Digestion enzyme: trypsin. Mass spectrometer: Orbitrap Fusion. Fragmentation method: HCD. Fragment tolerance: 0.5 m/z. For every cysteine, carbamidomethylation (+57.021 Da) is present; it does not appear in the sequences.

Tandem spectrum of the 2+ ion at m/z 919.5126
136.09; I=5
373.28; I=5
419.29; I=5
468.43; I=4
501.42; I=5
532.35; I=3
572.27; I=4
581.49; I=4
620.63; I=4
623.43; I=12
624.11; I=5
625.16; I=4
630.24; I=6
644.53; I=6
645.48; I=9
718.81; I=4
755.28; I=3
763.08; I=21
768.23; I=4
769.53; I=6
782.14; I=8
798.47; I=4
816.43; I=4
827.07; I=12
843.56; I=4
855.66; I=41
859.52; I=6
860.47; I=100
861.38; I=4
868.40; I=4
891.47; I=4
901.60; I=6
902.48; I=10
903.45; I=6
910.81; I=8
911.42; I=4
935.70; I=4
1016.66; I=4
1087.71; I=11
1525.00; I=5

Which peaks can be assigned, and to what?
763.08,y(14)++
827.07,y(16)++
1087.71,y(10)+
782.14,b(16)++
910.81,prec-H2O++
630.24,y(5)+
1525.00,y(14)+
501.42,y(4)+
373.28,y(3)+
468.43,b(10)++
935.70,b(10)+
816.43,y(7)+
1016.66,y(9)+

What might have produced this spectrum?
GKGAPVQIALSGEEKPTR
P(correct): 99%

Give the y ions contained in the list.
y3, y4, y5, y7, y9, y10, y14 and y16.

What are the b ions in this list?
b10 and b16.

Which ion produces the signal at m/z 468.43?
Identity of m/z 468.43: b(10)++ - the first 10 residues (GKGAPVQIAL), charge 2+.